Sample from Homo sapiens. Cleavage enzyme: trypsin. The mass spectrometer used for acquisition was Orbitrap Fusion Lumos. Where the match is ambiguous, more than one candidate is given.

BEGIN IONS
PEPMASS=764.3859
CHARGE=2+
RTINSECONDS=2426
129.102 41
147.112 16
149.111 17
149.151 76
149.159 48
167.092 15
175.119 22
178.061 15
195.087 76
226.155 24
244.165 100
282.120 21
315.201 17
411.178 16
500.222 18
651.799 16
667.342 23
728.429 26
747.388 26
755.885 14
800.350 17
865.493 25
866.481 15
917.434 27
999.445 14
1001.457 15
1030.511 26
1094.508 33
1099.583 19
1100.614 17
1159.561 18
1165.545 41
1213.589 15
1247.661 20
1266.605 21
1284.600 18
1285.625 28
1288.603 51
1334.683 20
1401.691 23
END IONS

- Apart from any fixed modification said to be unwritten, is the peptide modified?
  No, nothing to report.

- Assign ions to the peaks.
  129.102 [y1-H2O]; 147.112 [y1]; 167.092 [a2]; 195.087 [b2]; 226.155 [y2-H2O]; 244.165 [y2]; 282.120 [b3]; 315.201 [y3]; 411.178 [b4-H2O]; 500.222 [b10 2+]; 667.342 [y13 2+]; 728.429 [y8]; 755.885 [prec-NH3 2+]; 800.350 [b7]; 865.493 [y9]; 999.445 [b10]; 1094.508 [b11-H2O]; 1099.583 [y11]; 1213.589 [b12]; 1266.605 [b13-H2O]; 1284.600 [b13]

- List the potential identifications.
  {"GHSFSFHGAALTAPK": 0.99}

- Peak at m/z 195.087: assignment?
  The ion b2 accounts for m/z 195.087: the first 2 residues (GH), charge 1+.

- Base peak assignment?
  Assignment for m/z 244.165: y2, i.e. the last 2 residues (PK), charge 1+.

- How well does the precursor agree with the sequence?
  A theoretical m/z of 764.3888 puts the error at -3.8 ppm.

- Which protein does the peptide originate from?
  GDH/6PGL endoplasmic bifunctional protein (H6PD, O95479), residues 57 to 71.